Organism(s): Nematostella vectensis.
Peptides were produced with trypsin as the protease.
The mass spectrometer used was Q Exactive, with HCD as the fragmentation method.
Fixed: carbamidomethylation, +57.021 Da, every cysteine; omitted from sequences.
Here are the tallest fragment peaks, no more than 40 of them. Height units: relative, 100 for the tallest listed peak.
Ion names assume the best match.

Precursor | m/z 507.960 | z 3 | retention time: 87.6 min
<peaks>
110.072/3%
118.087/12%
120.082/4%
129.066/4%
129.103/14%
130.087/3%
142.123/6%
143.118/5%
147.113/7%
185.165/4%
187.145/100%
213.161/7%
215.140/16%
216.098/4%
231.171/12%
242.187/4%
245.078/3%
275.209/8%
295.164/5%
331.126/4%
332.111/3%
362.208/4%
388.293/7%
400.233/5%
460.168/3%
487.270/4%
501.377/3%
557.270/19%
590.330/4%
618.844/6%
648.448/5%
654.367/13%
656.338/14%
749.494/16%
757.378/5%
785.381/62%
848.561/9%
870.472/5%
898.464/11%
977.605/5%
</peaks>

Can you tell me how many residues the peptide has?
Residue count: 14.

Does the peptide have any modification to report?
The answer is no.

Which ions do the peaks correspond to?
y1 at 147.113; y2 at 275.209; y3 at 388.293; y4 at 501.377; y5 at 648.448; y6 at 749.494; y7 at 848.561; y8 at 977.605; y10^2 at 590.330; y11^2 at 618.844; y12^2 at 654.367; b2 at 215.140; y1-H2O at 129.103; y1-NH3 at 130.087; a2 at 187.145; int AG at 129.066; int AGS at 216.098; int LK at 242.187; int DE at 245.078; int AGSD at 331.126; int SDE at 332.111; int TFI at 362.208; immonium F at 120.082

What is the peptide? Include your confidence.
TIAGSDEVTFILKK - 0.99

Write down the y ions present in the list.
y1, y2, y3, y4, y5, y6, y7, y8, y10, y11 and y12.

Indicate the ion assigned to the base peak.
The ion a2 gives the peak at m/z 187.145; it corresponds to the first 2 residues (TI), charge 1+, minus CO.

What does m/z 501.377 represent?
m/z 501.377, ion y4, the last 4 residues (ILKK), charge 1+.